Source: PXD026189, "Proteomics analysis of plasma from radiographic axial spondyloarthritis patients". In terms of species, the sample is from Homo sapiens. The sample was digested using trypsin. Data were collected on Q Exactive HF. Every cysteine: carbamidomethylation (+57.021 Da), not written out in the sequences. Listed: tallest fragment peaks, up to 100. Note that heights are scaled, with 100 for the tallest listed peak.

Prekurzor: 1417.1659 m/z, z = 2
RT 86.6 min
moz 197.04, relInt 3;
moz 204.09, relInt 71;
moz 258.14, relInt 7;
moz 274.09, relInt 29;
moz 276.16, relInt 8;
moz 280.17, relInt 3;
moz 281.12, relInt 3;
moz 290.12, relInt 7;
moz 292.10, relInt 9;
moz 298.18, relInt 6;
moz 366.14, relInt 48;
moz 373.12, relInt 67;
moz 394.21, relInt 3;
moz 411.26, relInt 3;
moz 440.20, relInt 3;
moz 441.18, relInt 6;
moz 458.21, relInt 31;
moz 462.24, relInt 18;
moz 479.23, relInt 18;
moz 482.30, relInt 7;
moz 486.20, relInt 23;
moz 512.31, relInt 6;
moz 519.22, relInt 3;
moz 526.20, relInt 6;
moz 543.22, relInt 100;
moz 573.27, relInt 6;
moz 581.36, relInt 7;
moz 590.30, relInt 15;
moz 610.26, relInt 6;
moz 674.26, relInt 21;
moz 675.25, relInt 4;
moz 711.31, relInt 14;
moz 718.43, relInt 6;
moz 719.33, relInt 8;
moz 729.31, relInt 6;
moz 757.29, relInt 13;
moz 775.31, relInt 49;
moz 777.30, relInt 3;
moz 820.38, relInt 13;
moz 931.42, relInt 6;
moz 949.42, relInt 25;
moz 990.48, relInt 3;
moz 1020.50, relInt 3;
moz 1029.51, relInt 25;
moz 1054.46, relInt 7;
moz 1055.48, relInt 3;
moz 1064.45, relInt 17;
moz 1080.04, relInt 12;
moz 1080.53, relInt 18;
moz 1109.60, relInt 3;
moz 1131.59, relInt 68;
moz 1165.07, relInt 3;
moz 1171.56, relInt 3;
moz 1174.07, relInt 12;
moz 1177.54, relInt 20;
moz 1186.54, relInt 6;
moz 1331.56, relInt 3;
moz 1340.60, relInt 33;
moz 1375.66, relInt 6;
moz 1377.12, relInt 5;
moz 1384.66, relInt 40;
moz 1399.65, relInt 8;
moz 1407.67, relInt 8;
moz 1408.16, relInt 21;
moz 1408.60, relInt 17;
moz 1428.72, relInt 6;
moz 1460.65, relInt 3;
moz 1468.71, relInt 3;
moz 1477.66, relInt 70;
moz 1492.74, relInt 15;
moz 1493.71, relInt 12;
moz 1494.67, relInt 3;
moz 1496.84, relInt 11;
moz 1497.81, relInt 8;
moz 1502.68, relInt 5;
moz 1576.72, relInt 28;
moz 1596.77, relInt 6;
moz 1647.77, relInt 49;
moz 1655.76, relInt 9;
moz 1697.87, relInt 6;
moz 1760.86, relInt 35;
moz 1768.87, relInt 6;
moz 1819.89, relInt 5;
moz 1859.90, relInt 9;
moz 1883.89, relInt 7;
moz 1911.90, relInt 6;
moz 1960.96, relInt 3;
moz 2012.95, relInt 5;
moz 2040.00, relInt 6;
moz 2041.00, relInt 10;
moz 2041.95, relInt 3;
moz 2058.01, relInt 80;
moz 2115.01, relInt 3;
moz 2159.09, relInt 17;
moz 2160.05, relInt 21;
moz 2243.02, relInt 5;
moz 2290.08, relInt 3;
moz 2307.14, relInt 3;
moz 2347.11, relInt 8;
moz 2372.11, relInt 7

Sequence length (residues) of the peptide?
24 residues long.

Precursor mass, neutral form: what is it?
The value is 2832.317 Da, the product of (m/z − 1.00728) and 2.

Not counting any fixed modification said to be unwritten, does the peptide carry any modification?
No, none.

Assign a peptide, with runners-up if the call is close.
QNMIGMTPTVIAVHYLDETEQWEK
Est. probability: 90%

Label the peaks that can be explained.
y2-H2O+	258.14
y2+	276.16
int. PTV-H2O	280.17
int. GMT	290.12
int. PTV	298.18
int. PTVI	411.26
y3+	462.24
int. PTVIA	482.30
y4-NH3+	573.27
int. PTVIAV	581.36
y4+	590.30
y5+	719.33
y6+	820.38
y7-H2O+	931.42
y7+	949.42
y17-H2O++	1020.50
y17++	1029.51
b10-H2O+	1055.48
y8+	1064.45
y18++	1080.04
y20-H2O++	1165.07
y20++	1174.07
y9+	1177.54
y10+	1340.60
parent-H2O++	1408.16
y11-NH3+	1460.65
y11+	1477.66
y12+	1576.72
y13+	1647.77
y14+	1760.86
y15+	1859.90
y16+	1960.96
y17-H2O+	2040.00
y17-NH3+	2041.00
y17+	2058.01
b19+	2115.01
y18+	2159.09
y19+	2290.08
y20+	2347.11
b21+	2372.11

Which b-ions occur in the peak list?
b19 and b21.

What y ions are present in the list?
y2, y3, y4, y5, y6, y7, y8, y9, y10, y11, y12, y13, y14, y15, y16, y17, y18, y19 and y20.

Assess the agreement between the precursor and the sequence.
Expected m/z 1417.1804; deviation -10.2 ppm.